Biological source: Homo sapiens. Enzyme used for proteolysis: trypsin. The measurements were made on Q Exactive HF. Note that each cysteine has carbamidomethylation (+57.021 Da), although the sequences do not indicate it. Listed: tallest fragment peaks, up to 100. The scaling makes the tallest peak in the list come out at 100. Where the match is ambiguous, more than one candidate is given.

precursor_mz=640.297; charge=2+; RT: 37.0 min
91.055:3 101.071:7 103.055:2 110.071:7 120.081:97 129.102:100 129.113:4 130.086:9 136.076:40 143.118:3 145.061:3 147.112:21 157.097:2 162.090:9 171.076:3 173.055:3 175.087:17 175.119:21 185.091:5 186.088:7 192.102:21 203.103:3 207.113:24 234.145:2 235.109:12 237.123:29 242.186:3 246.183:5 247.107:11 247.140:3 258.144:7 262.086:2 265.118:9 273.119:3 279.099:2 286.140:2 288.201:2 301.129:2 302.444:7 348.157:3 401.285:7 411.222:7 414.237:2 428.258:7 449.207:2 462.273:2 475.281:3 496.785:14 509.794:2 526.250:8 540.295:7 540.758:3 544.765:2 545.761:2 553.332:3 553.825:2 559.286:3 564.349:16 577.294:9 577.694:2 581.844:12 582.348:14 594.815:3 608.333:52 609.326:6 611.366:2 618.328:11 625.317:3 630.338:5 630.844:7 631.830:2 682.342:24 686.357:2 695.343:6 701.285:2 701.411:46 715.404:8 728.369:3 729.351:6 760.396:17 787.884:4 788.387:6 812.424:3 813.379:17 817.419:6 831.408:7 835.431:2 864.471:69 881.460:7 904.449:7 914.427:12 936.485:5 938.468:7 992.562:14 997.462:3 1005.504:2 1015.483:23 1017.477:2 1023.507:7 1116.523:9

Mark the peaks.
129.102 y1-H2O, 130.086 y1-NH3, 136.076 imm Y, 147.112 y1, 237.123 a2, 247.107 b2-H2O, 265.118 b2, 348.157 b3-H2O, 411.222 y3, 449.207 b4-H2O, 526.250 y4, 625.317 y5, 682.342 y6, 813.379 y7, 914.427 y8, 997.462 y9-H2O, 1015.483 y9, 1116.523 y10

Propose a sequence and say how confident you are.
YTTTMGVN[Deamidated]TYK (prob. 99%)